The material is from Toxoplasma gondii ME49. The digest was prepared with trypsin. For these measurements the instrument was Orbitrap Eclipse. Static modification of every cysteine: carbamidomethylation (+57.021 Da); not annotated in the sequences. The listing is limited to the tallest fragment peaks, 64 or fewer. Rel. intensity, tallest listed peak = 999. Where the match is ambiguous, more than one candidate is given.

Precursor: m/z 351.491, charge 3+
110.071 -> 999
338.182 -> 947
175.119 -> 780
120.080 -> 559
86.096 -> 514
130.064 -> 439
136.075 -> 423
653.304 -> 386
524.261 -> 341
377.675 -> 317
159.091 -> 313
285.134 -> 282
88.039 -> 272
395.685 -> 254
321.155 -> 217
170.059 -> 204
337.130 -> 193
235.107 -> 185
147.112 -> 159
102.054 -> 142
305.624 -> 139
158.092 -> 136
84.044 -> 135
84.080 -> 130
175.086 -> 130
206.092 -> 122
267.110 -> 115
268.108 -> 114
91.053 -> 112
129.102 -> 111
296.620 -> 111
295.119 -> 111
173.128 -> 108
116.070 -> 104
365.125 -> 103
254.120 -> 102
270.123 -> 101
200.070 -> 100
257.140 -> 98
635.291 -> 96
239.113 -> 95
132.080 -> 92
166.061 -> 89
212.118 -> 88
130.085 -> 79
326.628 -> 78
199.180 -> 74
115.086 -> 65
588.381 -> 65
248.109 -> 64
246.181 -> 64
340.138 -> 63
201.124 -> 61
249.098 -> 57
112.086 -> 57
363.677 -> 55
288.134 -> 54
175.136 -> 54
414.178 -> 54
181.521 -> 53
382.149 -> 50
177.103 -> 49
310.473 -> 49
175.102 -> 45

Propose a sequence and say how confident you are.
DFHEWYR
Posterior probability: 0.99

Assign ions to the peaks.
110.071,Imm-H
338.182,y2
175.119,y1
120.080,Imm-F
136.075,Imm-Y
653.304,y4
524.261,y3
159.091,Imm-W
285.134,int(FH)
88.039,a1
395.685,y5++
321.155,y2-NH3
235.107,a2
102.054,Imm-E
158.092,y1-NH3
84.044,Imm-E-H2O
267.110,int(HE)
254.120,y3-NH3++
257.140,int(FH-CO)
635.291,y4-H2O
239.113,int(HE-CO)
249.098,int(HE-H2O)
112.086,Imm-R-NH3
414.178,int(FHE)
382.149,b3-H2O

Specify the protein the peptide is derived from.
Nucleoside-triphosphatase 1 (NTP3, Q27893), residues 193 to 199 (other genes whose proteins hold it: 3).

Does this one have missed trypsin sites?
None present.

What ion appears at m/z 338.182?
At m/z 338.182: y2, corresponding to the last 2 residues (YR), charge 1+.